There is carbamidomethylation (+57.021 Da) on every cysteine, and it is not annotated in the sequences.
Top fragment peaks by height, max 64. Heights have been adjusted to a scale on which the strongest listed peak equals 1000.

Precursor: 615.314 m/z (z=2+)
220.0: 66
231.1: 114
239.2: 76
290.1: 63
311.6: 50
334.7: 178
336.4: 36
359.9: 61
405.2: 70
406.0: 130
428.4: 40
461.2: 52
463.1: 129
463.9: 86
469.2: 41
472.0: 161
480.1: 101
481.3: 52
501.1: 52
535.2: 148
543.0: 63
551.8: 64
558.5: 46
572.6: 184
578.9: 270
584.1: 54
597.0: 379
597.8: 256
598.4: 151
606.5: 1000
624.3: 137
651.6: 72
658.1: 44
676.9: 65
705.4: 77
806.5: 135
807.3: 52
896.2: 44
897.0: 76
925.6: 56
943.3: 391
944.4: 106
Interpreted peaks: 535.2: y4, 705.4: y6, 806.5: y7, 943.3: y8, 624.3: b6, 406.0: b4-H2O, 606.5: parent-H2O^2, 807.3: y7 isotope, 944.4: y8 isotope
Call: TGKHTVAAECR (secure)
Modified residues: only the fixed ones; Chemical formula: C49H84N18O17S; Intensity explained: 40%; Observed mass: 1228.613 Da

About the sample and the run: Label-free quantitative proteomics of the free-living diazotroph Azotobacter chroococcum grown under nitrogen-fixing (diazotrophic) and/or phosphorus-mobilizing conditions. Cells were sampled at matched growth and consumption rates to compare proteome changes between conditions. The dataset was later reanalysed to test how statistical methods affect functional enrichment. Experimental condition: organism: Azotobacter chroococcum; strain: NCIMB 8003; material: cells. Digestion enzyme: trypsin. Run on Orbitrap Fusion, fragmented with CID. The fragment scans are low resolution (about ±0.5 m/z).